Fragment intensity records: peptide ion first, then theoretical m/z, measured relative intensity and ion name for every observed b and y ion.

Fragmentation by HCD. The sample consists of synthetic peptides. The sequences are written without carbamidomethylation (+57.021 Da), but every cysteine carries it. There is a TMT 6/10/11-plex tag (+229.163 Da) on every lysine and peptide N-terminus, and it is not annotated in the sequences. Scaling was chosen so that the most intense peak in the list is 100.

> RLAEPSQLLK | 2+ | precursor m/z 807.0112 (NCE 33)
376.2757  100 (y1)
386.2713  20 (b1)
489.3598  38 (y2)
499.3554  4 (b2)
506.2929  5 (b7 2+)
562.8349  5 (b8 2+)
570.3925  6 (b3)
602.4438  5 (y3)
619.3770  5 (b9 2+)
699.4351  51 (b4)
914.5872  45 (y6)
1011.5784  5 (b7)
1043.6299  3 (y7)
1114.6670  5 (y8)
1124.6625  6 (b8)
1227.7510  9 (y9)
1237.7466  11 (b9)

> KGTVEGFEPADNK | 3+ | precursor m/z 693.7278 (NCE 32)
294.2177  1 (b1 2+)
322.7284  2 (b2 2+)
373.2523  9 (b3 2+)
376.2757  11 (y1)
387.2214  42 (y5 2+)
422.7865  9 (b4 2+)
451.7427  1 (y6 2+)
487.3078  28 (b5 2+)
490.3187  30 (y2)
515.8185  29 (b6 2+)
587.4281  2 (b1)
589.3527  35 (b7 2+)
605.3456  20 (y3)
618.3089  2 (y9 2+)
653.8740  100 (b8 2+)
676.3827  16 (y4)
702.4004  9 (b9 2+)
737.9189  5 (b10 2+)
745.4973  2 (b3)
773.4355  76 (y5)
795.4324  17 (b11 2+)
844.5657  3 (b4)
852.4539  3 (b12 2+)
902.4781  9 (y6)
973.6083  6 (b5)
1030.6298  4 (b6)
1049.5465  3 (y7)
1106.5680  7 (y8)
1177.6981  6 (b7)
1235.6106  3 (y9)
1306.7407  20 (b8)
1334.6790  1 (y10)

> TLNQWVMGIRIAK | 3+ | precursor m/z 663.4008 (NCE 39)
331.2179  70 (b1)
358.7527  8 (y4 2+)
376.2757  66 (y1)
415.2947  6 (y5 2+)
443.8054  17 (y6 2+)
444.3019  46 (b2)
447.3128  74 (y2)
509.3257  15 (y7 2+)
558.3448  32 (b3)
558.8599  13 (y8 2+)
560.3969  56 (y3)
651.8995  16 (y9 2+)
686.4034  100 (b4)
714.9028  24 (b10 2+)
715.9288  24 (y10 2+)
771.4448  5 (b11 2+)
772.9503  32 (y11 2+)
806.9634  6 (b12 2+)
829.4923  41 (y12 2+)
872.4828  39 (b5)
886.6036  7 (y6)
971.5512  22 (b6)
1017.6440  9 (y7)
1102.5917  8 (b7)
1116.7124  8 (y8)
1159.6132  9 (b8)
1272.6971  3 (b9)
1302.7917  5 (y9)

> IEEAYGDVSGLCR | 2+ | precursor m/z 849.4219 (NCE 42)
175.1190  55 (y1)
335.1496  14 (y2)
343.2543  49 (b1)
432.2056  1 (y8 2+)
448.2337  6 (y3)
472.2969  49 (b2)
505.2551  14 (y4)
592.2872  14 (y5)
601.3395  61 (b3)
672.3766  60 (b4)
691.3556  100 (y6)
806.3825  5 (y7)
863.4040  11 (y8)
892.4614  10 (b6)
1007.4883  66 (b7)
1026.4673  10 (y9)
1097.5044  19 (y10)
1106.5568  5 (b8)
1193.5887  4 (b9)
1226.5470  12 (y11)
1250.6102  6 (b10)
1355.5896  12 (y12)

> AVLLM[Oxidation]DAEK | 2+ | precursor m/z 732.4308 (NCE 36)
301.2073  75 (b1)
376.2757  52 (y1)
400.2757  94 (b2)
505.3183  18 (y2)
513.3598  96 (b3)
576.3555  100 (y3)
626.4438  59 (b4)
691.3824  38 (y4)
773.4792  5 (b5)
838.4178  9 (y5)
888.5062  19 (b6)
951.5018  9 (y6)
959.5433  2 (b7)
1064.5859  9 (y7)
1088.5859  7 (b8)
1163.6543  6 (y8)

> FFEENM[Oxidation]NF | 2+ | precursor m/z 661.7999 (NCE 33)
166.0863  6 (y1)
280.1292  19 (y2)
377.2386  20 (b1)
524.3070  44 (b2)
653.3496  64 (b3)
782.3922  77 (b4)
896.4351  100 (b5)
1043.4706  11 (b6)

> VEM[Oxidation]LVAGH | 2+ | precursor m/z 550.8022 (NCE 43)
156.0768  100 (y1)
213.0982  39 (y2)
284.1353  15 (y3)
329.2386  19 (b1)
383.2037  2 (y4)
458.2812  51 (b2)
496.2878  1 (y5)
605.3166  44 (b3)
718.4007  22 (b4)
817.4691  6 (b5)
888.5062  2 (b6)

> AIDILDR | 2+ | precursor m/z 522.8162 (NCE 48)
175.1190  96 (y1)
290.1459  7 (y2)
301.2073  30 (b1)
403.2299  5 (y3)
414.2914  12 (b2)
516.3140  35 (y4)
529.3184  100 (b3)
631.3409  4 (y5)
642.4024  11 (b4)
744.4250  2 (y6)